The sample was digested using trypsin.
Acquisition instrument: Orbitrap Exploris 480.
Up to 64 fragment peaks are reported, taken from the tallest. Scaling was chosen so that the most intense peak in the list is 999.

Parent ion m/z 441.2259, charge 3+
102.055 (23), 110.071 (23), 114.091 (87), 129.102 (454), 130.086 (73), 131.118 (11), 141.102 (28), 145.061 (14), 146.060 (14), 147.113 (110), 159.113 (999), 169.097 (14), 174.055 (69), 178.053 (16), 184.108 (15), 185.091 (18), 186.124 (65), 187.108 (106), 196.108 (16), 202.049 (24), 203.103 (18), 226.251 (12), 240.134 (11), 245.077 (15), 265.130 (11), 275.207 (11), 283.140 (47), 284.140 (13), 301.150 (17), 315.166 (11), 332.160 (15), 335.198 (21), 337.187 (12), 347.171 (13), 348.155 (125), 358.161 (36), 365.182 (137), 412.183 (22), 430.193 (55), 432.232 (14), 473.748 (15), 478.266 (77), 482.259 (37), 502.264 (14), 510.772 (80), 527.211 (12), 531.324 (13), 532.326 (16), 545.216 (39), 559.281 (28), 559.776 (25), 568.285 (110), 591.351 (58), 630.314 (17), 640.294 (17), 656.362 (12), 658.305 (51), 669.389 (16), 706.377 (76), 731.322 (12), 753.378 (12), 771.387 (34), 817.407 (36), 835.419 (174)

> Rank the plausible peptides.
SVDGKEDLIW[+31.9898]K
Probability: 90%

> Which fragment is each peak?
159.113 a2+
129.102 y1-H2O+
835.419 y6+
365.182 y2+
348.155 y2-NH3+
568.285 y9++
147.113 y1+
187.108 b2+
510.772 y8++
478.266 y3+
706.377 y5+
130.086 y1-NH3+
186.124 GK internal
591.351 y4+
430.193 DGKE internal
482.259 y7++
817.407 y6-H2O+
358.161 EDL internal
559.281 y9-H2O++
559.776 y9-NH3++
102.055 E immonium
301.150 DGK internal
245.077 ED internal
332.160 IW[+31.9898] internal
473.748 y7-NH3++
169.097 b2-H2O+
347.171 y2-H2O+
731.322 b7+
315.166 GKE internal

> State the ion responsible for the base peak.
Peak at m/z 159.113, assigned a2+: the first 2 residues (SV), charge 1+, minus CO.